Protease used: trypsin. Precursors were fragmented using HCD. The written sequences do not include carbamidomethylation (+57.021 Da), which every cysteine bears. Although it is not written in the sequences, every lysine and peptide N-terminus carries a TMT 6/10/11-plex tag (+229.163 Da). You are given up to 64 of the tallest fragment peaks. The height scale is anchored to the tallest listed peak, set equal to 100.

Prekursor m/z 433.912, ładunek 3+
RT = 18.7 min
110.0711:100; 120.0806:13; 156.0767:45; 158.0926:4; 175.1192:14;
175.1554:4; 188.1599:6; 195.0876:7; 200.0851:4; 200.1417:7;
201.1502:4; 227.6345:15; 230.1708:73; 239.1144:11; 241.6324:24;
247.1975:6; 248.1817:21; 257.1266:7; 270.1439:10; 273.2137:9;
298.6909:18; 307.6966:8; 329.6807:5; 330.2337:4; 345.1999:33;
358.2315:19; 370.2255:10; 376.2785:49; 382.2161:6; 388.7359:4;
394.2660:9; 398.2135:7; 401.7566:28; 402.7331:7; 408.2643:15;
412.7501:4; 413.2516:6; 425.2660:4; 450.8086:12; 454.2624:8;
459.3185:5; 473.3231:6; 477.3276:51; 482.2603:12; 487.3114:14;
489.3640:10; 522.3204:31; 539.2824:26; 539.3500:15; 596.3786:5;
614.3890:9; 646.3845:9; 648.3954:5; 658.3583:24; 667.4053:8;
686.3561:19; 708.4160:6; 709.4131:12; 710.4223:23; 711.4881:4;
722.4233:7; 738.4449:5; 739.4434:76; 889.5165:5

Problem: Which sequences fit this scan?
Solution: DHGFHTK - 0.98

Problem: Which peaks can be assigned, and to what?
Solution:
110.0711	immonium H
120.0806	immonium F
230.1708	intact tag
241.6324	b2++
270.1439	b3++
298.6909	y3-H2O++
307.6966	y3++
345.1999	b1+
376.2785	y1+
454.2624	a2+
459.3185	y2-H2O+
477.3276	y2+
482.2603	b2+
539.2824	b3+
596.3786	y3-H2O+
614.3890	y3+
658.3583	a4+
686.3561	b4+

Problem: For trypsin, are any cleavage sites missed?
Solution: Zero missed sites.